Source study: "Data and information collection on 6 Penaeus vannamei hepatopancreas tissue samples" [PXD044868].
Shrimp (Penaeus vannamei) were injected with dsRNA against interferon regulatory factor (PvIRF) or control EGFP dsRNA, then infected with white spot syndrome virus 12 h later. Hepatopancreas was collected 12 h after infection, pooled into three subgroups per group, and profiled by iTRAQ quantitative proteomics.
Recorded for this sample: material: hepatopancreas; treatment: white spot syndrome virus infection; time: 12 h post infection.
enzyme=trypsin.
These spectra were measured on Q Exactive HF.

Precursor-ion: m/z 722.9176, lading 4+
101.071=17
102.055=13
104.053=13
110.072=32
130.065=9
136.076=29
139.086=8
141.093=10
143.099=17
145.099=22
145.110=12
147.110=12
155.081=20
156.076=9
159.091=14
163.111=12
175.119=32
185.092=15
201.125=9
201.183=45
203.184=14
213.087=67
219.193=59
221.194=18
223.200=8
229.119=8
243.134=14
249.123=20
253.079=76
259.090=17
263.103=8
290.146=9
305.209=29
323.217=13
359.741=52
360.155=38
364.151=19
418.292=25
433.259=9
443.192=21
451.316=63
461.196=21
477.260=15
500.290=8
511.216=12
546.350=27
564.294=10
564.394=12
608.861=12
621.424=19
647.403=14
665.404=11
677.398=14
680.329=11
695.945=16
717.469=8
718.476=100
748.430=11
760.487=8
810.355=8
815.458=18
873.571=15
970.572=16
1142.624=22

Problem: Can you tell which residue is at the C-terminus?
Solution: Lysine, written K.

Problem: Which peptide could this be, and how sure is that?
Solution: VK[iTRAQ8plex]DLLSQQIDQGALEEVPGLK[iTRAQ8plex]
Est. probability: 0.99

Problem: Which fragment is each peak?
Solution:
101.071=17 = imm. Q
102.055=13 = imm. E
104.053=13 = none
110.072=32 = none
130.065=9 = none
136.076=29 = none
139.086=8 = none
141.093=10 = none
143.099=17 = none
145.099=22 = none
145.110=12 = none
147.110=12 = none
155.081=20 = none
156.076=9 = none
159.091=14 = none
163.111=12 = none
175.119=32 = none
185.092=15 = none
201.125=9 = none
201.183=45 = none
203.184=14 = none
213.087=67 = none
219.193=59 = none
221.194=18 = none
223.200=8 = none
229.119=8 = none
243.134=14 = none
249.123=20 = none
253.079=76 = none
259.090=17 = none
263.103=8 = none
290.146=9 = none
305.209=29 = none
323.217=13 = none
359.741=52 = y4 2+
360.155=38 = none
364.151=19 = none
418.292=25 = none
433.259=9 = none
443.192=21 = none
451.316=63 = y1
461.196=21 = none
477.260=15 = none
500.290=8 = none
511.216=12 = none
546.350=27 = none
564.294=10 = none
564.394=12 = none
608.861=12 = b8 2+
621.424=19 = y3
647.403=14 = b3
665.404=11 = b9 2+
677.398=14 = none
680.329=11 = none
695.945=16 = none
717.469=8 = none
718.476=100 = y4
748.430=11 = none
760.487=8 = b4
810.355=8 = none
815.458=18 = b12 2+
873.571=15 = b5
970.572=16 = none
1142.624=22 = none

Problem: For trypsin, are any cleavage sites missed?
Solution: Yes, 1; the enzyme did not cut after K2.

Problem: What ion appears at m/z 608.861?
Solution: m/z 608.861 represents b8 2+, namely the first 8 residues (VKDLLSQQ), charge 2+.

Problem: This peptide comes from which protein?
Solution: Caspase 4 (C7M84_020513, A0A423SBU4), residues 193 to 213.